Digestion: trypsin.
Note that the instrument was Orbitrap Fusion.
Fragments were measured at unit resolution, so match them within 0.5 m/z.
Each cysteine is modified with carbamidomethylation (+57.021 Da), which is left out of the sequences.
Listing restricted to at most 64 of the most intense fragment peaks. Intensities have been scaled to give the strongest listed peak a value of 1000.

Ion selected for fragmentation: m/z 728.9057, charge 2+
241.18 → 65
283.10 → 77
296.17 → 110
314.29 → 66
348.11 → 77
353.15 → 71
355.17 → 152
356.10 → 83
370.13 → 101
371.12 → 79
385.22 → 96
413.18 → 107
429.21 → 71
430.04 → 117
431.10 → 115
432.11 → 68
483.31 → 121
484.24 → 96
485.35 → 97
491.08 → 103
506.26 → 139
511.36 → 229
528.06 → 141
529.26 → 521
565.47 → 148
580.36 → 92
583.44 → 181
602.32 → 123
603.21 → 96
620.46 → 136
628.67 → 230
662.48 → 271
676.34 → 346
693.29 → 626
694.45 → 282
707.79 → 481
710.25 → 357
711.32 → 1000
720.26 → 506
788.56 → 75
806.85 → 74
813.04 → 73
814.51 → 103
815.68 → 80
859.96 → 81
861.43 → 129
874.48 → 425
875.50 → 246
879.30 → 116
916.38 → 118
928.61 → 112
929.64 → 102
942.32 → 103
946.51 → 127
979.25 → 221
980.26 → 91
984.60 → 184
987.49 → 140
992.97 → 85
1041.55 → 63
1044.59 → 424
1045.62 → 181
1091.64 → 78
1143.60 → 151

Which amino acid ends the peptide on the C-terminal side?
That is lysine (K).

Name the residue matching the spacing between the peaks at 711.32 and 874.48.
gap=163.16; residue=tyrosine (Y); residue mass=163.06

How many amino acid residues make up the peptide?
13 residues.

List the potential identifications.
1. VTIVGIYSIYNSK (near certain)

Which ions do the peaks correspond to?
348.11 → y3 +NSK
511.36 → y4 +Y
711.32 → y6 +SI
874.48 → y7 +Y
987.49 → y8 +I
1044.59 → y9 +G
1143.60 → y10 +V
314.29 → b3 +VTI
413.18 → b4 +V
583.44 → b6 +GI
946.51 → b9 +YSI
296.17 → b3-H2O
565.47 → b6-H2O
928.61 → b9-H2O
1091.64 → b10-H2O
385.22 → a4
720.26 → parent-H2O++
875.50 → y7 isotope
1045.62 → y9 isotope

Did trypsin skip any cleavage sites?
It has none.

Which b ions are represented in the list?
b3, b4, b6 and b9.

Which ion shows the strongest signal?
The peak at m/z 711.32 belongs to y6, i.e. the last 6 residues (SIYNSK), charge 1+.

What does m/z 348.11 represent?
You are looking at y3 at m/z 348.11, which corresponds to the last 3 residues (NSK), charge 1+.